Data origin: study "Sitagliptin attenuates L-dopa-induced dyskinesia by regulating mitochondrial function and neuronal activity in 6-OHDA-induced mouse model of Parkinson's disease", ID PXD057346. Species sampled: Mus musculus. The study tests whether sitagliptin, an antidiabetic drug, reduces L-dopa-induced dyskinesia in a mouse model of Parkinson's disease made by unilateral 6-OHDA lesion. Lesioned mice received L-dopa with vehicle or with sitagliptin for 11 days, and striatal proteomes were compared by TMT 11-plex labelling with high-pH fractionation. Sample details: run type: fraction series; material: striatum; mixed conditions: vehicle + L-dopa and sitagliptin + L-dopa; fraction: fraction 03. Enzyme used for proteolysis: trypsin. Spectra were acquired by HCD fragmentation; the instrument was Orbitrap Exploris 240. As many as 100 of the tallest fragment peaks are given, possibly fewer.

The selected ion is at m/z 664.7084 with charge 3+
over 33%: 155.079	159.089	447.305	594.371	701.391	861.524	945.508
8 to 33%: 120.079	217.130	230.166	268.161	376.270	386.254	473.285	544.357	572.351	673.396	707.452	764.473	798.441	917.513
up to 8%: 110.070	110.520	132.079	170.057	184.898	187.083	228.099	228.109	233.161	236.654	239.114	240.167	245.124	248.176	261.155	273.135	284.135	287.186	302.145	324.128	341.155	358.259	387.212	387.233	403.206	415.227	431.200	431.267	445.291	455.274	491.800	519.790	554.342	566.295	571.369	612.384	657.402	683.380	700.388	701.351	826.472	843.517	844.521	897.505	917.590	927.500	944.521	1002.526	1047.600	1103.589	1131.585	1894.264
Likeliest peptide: [+229.1629]-GVSVEPFWPGLFAK[+229.1629] (prob. 0.99)
Mods: a TMT 6/10/11-plex tag on the N-terminus and a TMT 6/10/11-plex tag on K14
Molecular formula: C92[13C]8H148N18[15N]2O22
Monoisotopic mass: 1991.1286 Da
Precursor mass error: -12.7 ppm
Matched intensity: 92%
Bond coverage: 13 of 13
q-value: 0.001
Protein match: Large ribosomal subunit protein P1 (Rplp1, P47955)
Protein's organism: Mus musculus
Neutral mass: 1991.103 Da
Peptide ends: one end was not made by the enzyme
Matched peaks:
mz,ion
120.079,imm. F
155.079,internal PG
159.089,imm. W
217.130,internal PF-CO
230.166,tag ion
233.161,internal LF-CO
245.124,internal PF
261.155,internal LF
268.161,internal PGL
284.135,internal WP
287.186,b1
341.155,internal WPG
358.259,a2
376.270,y1
386.254,b2
415.227,internal PGLF
431.200,internal PFW
431.267,y6^2
445.291,a3
447.305,y2
455.274,b3-H2O
473.285,b3
544.357,a4
554.342,b4-H2O
572.351,b4
594.371,y3
673.396,a5
683.380,b5-H2O
701.391,b5
707.452,y4
764.473,y5
798.441,b6
861.524,y6
917.513,a7
927.500,b7-H2O
945.508,b7
1047.600,y7
1103.589,a8
1131.585,b8